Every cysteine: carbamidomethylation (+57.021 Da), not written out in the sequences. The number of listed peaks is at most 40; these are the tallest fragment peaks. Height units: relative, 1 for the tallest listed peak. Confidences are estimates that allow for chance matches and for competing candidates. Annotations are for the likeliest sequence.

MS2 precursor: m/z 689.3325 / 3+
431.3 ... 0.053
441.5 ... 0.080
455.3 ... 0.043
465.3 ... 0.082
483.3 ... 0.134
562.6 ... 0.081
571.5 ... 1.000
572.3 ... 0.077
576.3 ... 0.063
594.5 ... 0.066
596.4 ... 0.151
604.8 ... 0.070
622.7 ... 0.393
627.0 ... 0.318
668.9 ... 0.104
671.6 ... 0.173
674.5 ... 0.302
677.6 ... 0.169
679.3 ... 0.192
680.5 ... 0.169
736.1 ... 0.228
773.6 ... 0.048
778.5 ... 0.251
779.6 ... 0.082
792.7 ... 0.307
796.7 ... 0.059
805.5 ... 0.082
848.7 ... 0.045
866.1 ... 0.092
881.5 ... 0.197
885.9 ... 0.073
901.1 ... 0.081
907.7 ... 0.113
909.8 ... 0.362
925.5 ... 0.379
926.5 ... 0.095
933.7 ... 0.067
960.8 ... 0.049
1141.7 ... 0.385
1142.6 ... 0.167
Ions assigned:
m/z 431.3: y3 +HFK
m/z 594.5: y4 +Y
m/z 881.5: y6 +WT
m/z 441.5: y6++
m/z 1141.7: y8 +PY
m/z 571.5: y8++
m/z 736.1: y11++ +TVE
m/z 792.7: y12++ +L
m/z 866.1: y13++ +F
m/z 909.8: y14++ +S
m/z 483.3: b4
m/z 596.4: b5 +L
m/z 796.7: b7 +TV
m/z 925.5: b8 +E
m/z 960.8: b15++
m/z 576.3: y4-H2O
m/z 627.0: y9-H2O++
m/z 465.3: b4-H2O
m/z 679.3: b6-H2O
m/z 778.5: b7-H2O
m/z 677.6: b11-H2O++
m/z 779.6: b7-H2O M+1
m/z 926.5: b8 M+1
m/z 1142.6: y8 M+1
Sequence: (pyro)-QHSFLTVEPYWTYHFK (0.99)
Modified residues: cyclisation to pyroglutamate on the N-terminus; Formula: C102H132N22O25; Precursor mass error: +1.1 ppm; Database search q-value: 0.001; From protein: Uncharacterized protein (NWMN_0530, A0A0H3KEM8); Position in protein: 205-220

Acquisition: Sample organism: Staphylococcus aureus subsp. aureus str. Newman. Sample details: strain: Newman; material: cells; medium: chemically defined medium without methionine; treatment: methionine addition after methionine deprivation; dose: 10 mM methionine. The protein sample was treated with trypsin for digestion. Fragment masses are of low resolution, good to about 0.5 m/z.